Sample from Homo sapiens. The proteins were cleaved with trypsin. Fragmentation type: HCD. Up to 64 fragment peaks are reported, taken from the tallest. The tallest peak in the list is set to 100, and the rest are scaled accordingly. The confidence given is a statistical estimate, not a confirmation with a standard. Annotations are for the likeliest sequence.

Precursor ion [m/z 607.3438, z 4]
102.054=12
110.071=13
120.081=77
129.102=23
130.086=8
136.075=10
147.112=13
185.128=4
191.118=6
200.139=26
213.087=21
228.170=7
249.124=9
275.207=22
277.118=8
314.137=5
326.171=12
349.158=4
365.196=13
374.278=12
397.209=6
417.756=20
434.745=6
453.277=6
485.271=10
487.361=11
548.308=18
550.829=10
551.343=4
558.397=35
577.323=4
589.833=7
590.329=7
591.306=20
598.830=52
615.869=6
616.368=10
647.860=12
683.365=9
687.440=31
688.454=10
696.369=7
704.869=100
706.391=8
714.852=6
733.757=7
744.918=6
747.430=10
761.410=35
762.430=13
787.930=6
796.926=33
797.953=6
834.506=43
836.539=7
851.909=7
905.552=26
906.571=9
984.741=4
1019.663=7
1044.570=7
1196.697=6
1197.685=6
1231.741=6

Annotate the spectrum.
147.112 (y(1)), 275.207 (y(2)), 374.278 (y(3)), 487.361 (y(4)), 558.397 (y(5)), 687.440 (y(6)), 834.506 (y(7)), 417.756 (y(7)²⁺), 905.552 (y(8)), 453.277 (y(8)²⁺), 733.757 (y(20)³⁺), 365.196 (b(3)), 548.308 (b(10)²⁺), 598.830 (b(11)²⁺), 704.869 (b(13)²⁺), 761.410 (b(14)²⁺), 796.926 (b(15)²⁺), 129.102 (y(1)-H2O), 130.086 (y(1)-NH3), 589.833 (b(11)-H2O²⁺), 787.930 (b(15)-H2O²⁺), 200.139 (a(2)), 185.128 (internal LA), 213.087 (internal PD), 228.170 (internal VK), 249.124 (internal FT), 277.118 (internal FE), 314.137 (internal TPD), 326.171 (internal PDL), 397.209 (internal PDLA), 102.054 (imm(E)), 110.071 (imm(H)), 120.081 (imm(F))

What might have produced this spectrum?
NIHGVRTGLFTPDLAFEAIVKK
Match confidence: very high

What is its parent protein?
Dynamin-2 (DNM2, P50570), residues 394 to 415.

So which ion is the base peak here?
That's b(13)²⁺ at m/z 704.869, in other words the first 13 residues (NIHGVRTGLFTPD), charge 2+.

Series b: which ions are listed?
b3, b10, b11, b13, b14 and b15.

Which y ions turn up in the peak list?
y1, y2, y3, y4, y5, y6, y7, y8 and y20.